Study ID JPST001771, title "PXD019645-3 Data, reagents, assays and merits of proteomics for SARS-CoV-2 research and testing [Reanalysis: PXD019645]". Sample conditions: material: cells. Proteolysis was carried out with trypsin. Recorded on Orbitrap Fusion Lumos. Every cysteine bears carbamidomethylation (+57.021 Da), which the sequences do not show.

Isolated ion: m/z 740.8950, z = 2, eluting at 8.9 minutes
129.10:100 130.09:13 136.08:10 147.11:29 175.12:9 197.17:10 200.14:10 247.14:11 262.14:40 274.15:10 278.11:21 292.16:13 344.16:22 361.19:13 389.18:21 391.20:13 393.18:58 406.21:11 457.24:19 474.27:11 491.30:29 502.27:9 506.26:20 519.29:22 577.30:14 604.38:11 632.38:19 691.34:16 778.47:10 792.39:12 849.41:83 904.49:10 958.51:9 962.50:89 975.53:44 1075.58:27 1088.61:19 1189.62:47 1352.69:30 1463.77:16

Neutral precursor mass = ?
The neutral mass is 1479.775 Da, from (m/z − 1.00728) × 2.

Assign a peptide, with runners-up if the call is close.
KYNILGTNAIMDK, 99%

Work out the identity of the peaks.
129.10 -> y1-H2O, 130.09 -> y1-NH3, 136.08 -> imm Y, 147.11 -> y1, 262.14 -> y2, 274.15 -> b2-H2O, 278.11 -> YN internal, 292.16 -> b2, 344.16 -> GTNA internal, 389.18 -> b3-NH3, 391.20 -> YNI internal, 393.18 -> y3, 406.21 -> b3, 491.30 -> a4, 502.27 -> b4-NH3, 506.26 -> y4, 519.29 -> b4, 577.30 -> y5, 604.38 -> a5, 632.38 -> b5, 691.34 -> y6, 792.39 -> y7, 849.41 -> y8, 904.49 -> b8, 958.51 -> b9-NH3, 962.50 -> y9, 975.53 -> b9, 1075.58 -> y10, 1088.61 -> b10, 1189.62 -> y11, 1352.69 -> y12

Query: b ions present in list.
b2, b3, b4, b5, b8, b9 and b10.

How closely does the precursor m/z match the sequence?
The deviation from the calculated m/z of 740.8951 is -0.1 ppm.

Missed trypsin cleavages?
1 altogether: after K1.